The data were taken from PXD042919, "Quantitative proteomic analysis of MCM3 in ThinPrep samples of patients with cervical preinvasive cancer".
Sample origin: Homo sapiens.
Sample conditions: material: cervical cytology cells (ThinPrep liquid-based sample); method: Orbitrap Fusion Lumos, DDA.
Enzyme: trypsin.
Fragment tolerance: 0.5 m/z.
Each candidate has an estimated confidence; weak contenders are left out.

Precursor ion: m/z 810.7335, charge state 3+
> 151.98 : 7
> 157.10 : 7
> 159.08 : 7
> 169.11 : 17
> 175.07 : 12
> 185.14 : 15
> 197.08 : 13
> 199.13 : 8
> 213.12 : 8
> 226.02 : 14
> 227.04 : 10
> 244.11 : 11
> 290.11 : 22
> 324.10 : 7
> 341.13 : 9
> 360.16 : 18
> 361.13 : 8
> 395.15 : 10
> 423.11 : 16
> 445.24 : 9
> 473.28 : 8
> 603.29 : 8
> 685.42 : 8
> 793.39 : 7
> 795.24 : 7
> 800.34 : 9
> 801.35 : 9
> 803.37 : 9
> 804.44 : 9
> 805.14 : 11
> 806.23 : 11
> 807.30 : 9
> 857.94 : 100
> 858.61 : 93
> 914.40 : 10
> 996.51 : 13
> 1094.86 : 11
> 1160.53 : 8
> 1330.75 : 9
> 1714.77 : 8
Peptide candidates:
* QDPVYIPPISC(cam)NKDLSFGHSR - fairly confident
Modifications: carbamidomethylation on C11; Share of listed intensity explained: 39%; Cleavages seen: 6 of 20; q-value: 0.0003; Observed mass: 2429.179 Da; Order not shown by the fragments: Q1-D2, V4-I6, P7-C11, N12-D14, L15-S20
Peak identities: 857.94 -> y15^2, 423.11 -> b4-NH3, 226.02 -> b2-H2O, 175.07 -> y1, 244.11 -> b2, 914.40 -> y16^2 or b16^2, 803.37 -> y7, 341.13 -> b3, 800.34 -> y14-H2O^2, 1160.53 -> y10, 1714.77 -> y15, 324.10 -> b3-NH3, 795.24 -> b7-H2O, 157.10 -> y1-H2O